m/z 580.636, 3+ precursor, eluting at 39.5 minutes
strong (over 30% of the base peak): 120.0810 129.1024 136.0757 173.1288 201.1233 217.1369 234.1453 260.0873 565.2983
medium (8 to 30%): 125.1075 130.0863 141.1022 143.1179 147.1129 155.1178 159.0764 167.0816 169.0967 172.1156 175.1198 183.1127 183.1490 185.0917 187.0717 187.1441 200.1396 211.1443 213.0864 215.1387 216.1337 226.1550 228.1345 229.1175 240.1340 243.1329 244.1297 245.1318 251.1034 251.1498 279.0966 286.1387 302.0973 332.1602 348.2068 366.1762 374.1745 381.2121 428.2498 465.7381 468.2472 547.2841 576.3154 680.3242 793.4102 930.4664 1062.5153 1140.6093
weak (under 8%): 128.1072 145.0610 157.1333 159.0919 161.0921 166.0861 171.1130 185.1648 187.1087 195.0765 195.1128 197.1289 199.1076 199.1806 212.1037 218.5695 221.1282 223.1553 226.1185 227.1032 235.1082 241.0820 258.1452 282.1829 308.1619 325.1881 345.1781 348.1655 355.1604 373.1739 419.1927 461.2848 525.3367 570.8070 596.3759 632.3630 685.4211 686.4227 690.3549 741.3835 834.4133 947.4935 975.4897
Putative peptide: LSGDLNPLHIDPSFSK
Chance of being right: 0.99
Modified residues: none | Monoisotopic mass: 1738.8890 Da | Share of listed intensity explained: 52% | Residues whose order the peaks leave open: L1-S2, L5-N6, P7-L8
Peak assignments: y1 (147.1129), y2 (234.1453), y3 (381.2121), y4 (468.2472), y5 (565.2983), y6 (680.3242), y7 (793.4102), y8 (930.4664), y8(2+) (465.7381), y10 (1140.6093), y10(2+) (570.8070), b2 (201.1233), b3 (258.1452), b4 (373.1739), b9 (947.4935), y1-H2O (129.1024), y1-NH3 (130.0863), y2-H2O (216.1337), y5-H2O (547.2841), b2-H2O (183.1127), b3-H2O (240.1340), b4-H2O (355.1604), a2 (173.1288), a4 (345.1781), internal-SGD (260.0873), internal-GDL (286.1387), internal-LNP (325.1881), internal-PSF (332.1602), internal-HID (366.1762), internal-PSFS (419.1927), internal-PLHI (461.2848), internal-PLHID (576.3154), imm F (120.0810)

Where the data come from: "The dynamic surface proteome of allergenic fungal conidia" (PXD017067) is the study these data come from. Proteins were subjected to digestion with trypsin. Mass spectrometer used: Q Exactive.